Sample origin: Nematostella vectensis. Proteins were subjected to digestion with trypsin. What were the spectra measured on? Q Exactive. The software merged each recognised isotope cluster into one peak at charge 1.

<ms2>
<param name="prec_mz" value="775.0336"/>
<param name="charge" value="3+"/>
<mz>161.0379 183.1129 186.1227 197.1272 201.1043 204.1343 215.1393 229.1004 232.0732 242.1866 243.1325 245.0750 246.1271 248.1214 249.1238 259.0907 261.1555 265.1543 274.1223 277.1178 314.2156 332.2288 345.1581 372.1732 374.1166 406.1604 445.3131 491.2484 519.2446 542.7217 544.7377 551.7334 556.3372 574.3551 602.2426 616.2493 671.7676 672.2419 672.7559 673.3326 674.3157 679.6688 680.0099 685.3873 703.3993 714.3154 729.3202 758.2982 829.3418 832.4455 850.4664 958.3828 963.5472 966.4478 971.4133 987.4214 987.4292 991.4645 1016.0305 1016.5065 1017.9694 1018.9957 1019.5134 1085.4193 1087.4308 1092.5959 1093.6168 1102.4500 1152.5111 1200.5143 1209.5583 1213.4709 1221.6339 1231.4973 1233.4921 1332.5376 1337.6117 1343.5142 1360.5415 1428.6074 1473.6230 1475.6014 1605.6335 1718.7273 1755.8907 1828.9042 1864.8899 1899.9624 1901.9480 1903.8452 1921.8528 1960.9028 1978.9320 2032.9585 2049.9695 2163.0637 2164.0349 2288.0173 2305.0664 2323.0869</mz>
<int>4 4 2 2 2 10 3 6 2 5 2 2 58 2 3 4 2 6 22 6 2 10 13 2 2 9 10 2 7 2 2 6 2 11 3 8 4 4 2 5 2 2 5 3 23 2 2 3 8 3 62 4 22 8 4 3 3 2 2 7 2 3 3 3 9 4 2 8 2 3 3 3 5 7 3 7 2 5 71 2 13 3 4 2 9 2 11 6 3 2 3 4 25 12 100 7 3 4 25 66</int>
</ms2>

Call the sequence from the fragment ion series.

For precursor m/z 775.0336 and charge 3+: neutral mass 2322.079 Da.

The y series is read from the C-terminus and starts from water plus a proton (19.018):
y2 204.1343: +185.1165 = maybe G + K; order not shown
y3 332.2288: +128.0945 = K
y4 445.3131: +113.0843 = L/I
y5 574.3551: +129.0420 = E
y6 703.3993: +129.0442 = E
y7 850.4664: +147.0671 = F
y8 963.5472: +113.0808 = L/I
y9 1092.5959: +129.0487 = E
y10 1221.6339: +129.0380 = E
y 1864.8899: +643.2560 = an unresolved gap
y 1978.9320: +114.0421 = N
y 2049.9695: +71.0375 = A
y 2163.0637: +113.0942 = L/I
From the final y ion to the whole peptide (MH+): 160.02 = C(+57.02)

b-ion ladder, read starting at the N-terminus, from a single proton (1.007):
b2 274.1223: +273.1150 = maybe C(+57.02) + L/I, or S + W; order not shown
b3 345.1581: +71.0358 = A
b 987.4292: +642.2711 = an unresolved gap
b 1102.4500: +115.0208 = D
b 1231.4973: +129.0473 = E
b 1360.5415: +129.0442 = E
b 1473.6230: +113.0815 = L/I

b 987.4292 plus y 1864.8899 differs from the neutral mass plus two protons by 528.23 = an unresolved gap

Combined: C[+57.0215]LAN<528.23>DEELFEELK<185.1165>. These steps give only the mass of each gap. Read L as L or I.

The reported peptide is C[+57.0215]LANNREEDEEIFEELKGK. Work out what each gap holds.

Gap 528.23 -> NREE (528.229)
Gap 185.1165 -> GK (185.116)
The whole peptide comes to 2322.080 Da, against 2322.079 measured.

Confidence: 99%
Assignments: y2-H2O = 186.12, y2 = 204.13, int EI-CO = 215.14, int LK = 242.19, int EI = 243.13, int ED = 245.08, a2 = 246.13, int FE-CO = 249.12, int EE = 259.09, b2 = 274.12, int FE = 277.12, y3-H2O = 314.22, y3 = 332.23, b3 = 345.16, int EEI = 372.17, int EED = 374.12, int FEE = 406.16, y4 = 445.31, int EEIF = 519.24, b9-H2O 2+ = 542.72, b9 2+ = 551.73, y5 = 574.36, b10 2+ = 616.25, b11-H2O 2+ = 671.77, y6-H2O = 685.39, y6 = 703.40, y7 = 850.47, y8 = 963.55, b8 = 987.43, y9 = 1092.60, b9 = 1102.45, y10 = 1221.63, b10 = 1231.50, b11-NH3 = 1343.51, b11 = 1360.54, b12 = 1473.62, y15 = 1864.89, y16 = 1978.93, y17-NH3 = 2032.96, y17 = 2049.97, y18 = 2163.06, prec = 2323.09